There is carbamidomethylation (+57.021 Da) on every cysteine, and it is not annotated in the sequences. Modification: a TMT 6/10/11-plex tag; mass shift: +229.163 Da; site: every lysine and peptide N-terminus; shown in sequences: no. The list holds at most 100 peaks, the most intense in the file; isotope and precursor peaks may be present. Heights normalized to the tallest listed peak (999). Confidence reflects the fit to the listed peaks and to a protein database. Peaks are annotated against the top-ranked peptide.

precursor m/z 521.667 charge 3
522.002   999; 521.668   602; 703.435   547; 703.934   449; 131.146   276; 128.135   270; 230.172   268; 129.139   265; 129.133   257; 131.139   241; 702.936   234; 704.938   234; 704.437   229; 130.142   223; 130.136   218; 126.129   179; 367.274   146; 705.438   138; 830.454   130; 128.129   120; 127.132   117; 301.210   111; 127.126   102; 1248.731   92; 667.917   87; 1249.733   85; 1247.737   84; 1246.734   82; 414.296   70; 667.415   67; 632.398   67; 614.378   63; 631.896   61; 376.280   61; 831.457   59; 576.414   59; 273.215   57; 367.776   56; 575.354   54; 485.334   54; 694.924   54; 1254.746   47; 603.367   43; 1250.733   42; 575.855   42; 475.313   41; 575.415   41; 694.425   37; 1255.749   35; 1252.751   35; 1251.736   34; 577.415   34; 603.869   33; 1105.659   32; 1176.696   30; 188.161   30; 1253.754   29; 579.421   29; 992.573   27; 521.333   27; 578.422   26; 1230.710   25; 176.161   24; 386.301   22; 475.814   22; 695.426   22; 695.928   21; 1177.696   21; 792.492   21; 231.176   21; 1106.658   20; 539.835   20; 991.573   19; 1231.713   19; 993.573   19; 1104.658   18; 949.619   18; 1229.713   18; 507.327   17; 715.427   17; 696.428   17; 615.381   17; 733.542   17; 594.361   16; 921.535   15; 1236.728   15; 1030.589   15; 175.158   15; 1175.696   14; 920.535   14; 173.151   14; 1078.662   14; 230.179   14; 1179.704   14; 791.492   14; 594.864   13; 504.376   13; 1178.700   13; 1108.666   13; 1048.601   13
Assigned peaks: 376.280 y1 +K | 733.542 y2 +K | 367.274 y2^2 | 949.619 y4 +TD | 475.313 y4^2 | 1078.662 y5 +E | 539.835 y5^2 | 575.354 y6^2 +A | 631.896 y7^2 +L | 301.210 b1 +A | 414.296 b2 +L | 485.334 b3 +A | 614.378 b4 +E | 715.427 b5 +T | 830.454 b6 +D | 594.361 b7^2 +K | 273.215 a1 | 386.301 a2 | 521.668 precursor^3 | 230.172 tag ion | 126.129 reporter | 127.126 reporter | 127.132 reporter | 128.129 reporter | 128.135 reporter | 129.133 reporter | 129.139 reporter | 130.136 reporter | 130.142 reporter | 131.139 reporter | 131.146 reporter | 231.176 tag ion M+1 | 367.776 y2^2 M+1 | 475.814 y4^2 M+1 | 522.002 precursor^3 M+1 | 575.855 y6^2 M+1 | 594.864 b7^2 M+1 | 615.381 b4 M+1 | 632.398 y7^2 M+1 | 831.457 b6 M+1
First choice: ALAETDKK 0.99
Elemental formula: C61[13C]12H126N13[15N]3O20
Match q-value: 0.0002
From protein: Anaerobic ribonucleoside-triphosphate reductase (Dhaf_0351, B8G1P5)
Species: Desulfitobacterium hafniense
Residues the ladder does not order: none

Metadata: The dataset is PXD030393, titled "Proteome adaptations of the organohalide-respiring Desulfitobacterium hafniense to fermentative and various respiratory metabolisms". Sample: Desulfitobacterium hafniense DCB-2. Conditions of this sample: strain: DCB-2; material: cells; extract: OFF-Gel peptide fraction; fraction: 07. The proteins were cleaved with trypsin. Tandem mass spectra were obtained on Orbitrap Fusion Lumos by means of HCD fragmentation.